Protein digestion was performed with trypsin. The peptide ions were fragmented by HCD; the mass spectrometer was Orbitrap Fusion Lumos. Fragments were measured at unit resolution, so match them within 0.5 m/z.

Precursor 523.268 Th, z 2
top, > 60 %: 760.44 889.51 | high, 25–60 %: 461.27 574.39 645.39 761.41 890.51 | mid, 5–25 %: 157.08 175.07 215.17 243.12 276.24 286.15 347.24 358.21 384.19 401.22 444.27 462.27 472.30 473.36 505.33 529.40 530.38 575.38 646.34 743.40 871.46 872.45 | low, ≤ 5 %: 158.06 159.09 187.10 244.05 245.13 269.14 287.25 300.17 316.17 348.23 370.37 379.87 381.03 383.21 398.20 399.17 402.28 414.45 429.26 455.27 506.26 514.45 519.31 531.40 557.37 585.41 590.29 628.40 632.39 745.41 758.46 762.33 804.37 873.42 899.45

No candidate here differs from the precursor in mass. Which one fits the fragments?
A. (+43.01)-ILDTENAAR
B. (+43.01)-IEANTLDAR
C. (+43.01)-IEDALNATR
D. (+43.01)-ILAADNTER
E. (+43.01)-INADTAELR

Choice C, (+43.01)-IEDALNATR. Matches among the b and y ions: 4 for A, 8 for B, 16 for C, 5 for D and 6 for E.

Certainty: 0.85
Peak assignments:
157.08: b1
175.07: y1
276.24: y2
286.15: b2
347.24: y3
383.21: b3-H2O
401.22: b3
402.28: b3 isotope
461.27: y4
462.27: y4 isotope
472.30: b4
473.36: b4 isotope
574.39: y5
575.38: y5 isotope
585.41: b5
628.40: y6-NH3
645.39: y6
646.34: y6 isotope
743.40: y7-NH3
760.44: y7
761.41: y7 isotope
871.46: b8
889.51: y8
890.51: y8 isotope